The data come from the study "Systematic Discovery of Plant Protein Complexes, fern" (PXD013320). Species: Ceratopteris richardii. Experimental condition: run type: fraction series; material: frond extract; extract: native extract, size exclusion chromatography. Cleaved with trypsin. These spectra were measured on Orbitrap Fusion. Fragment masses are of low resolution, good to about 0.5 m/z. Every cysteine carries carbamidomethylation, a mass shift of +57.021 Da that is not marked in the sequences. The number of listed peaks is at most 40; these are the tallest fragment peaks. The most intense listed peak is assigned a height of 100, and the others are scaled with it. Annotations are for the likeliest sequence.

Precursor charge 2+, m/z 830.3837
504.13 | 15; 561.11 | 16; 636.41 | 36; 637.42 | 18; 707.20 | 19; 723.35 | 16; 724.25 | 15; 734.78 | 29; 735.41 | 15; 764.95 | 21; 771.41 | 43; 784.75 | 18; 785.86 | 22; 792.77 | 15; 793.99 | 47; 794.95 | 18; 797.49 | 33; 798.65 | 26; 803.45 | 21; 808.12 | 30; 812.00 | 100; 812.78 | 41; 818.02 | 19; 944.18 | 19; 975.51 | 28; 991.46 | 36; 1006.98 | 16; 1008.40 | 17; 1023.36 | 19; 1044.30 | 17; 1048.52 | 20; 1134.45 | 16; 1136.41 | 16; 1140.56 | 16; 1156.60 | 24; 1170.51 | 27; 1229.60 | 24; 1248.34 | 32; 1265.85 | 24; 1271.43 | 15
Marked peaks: 636.41 y5 | 735.41 y6 | 1156.60 y10 | 1271.43 y11 | 504.13 b5 | 561.11 b6 | 1134.45 b11-H2O | 637.42 y5 M+1
Match: TDATDGYNSVQIGYR
Confidence: 99%
Next best: none in contention
Modified residues: none
Calculated mass: 1658.7536 Da
Explained intensity: 15%
Backbone bonds with an ion: 5 of 14
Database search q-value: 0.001
Protein match: Large ribosomal subunit protein uL3c (KP509_08G072800, A0A8T2U6U0)
Residues: 117-131
Protein's organism: Ceratopteris richardii
Observed mass: 1658.753 Da
Residues the ladder does not order: T1-T4, Y7-S9, Q11-R15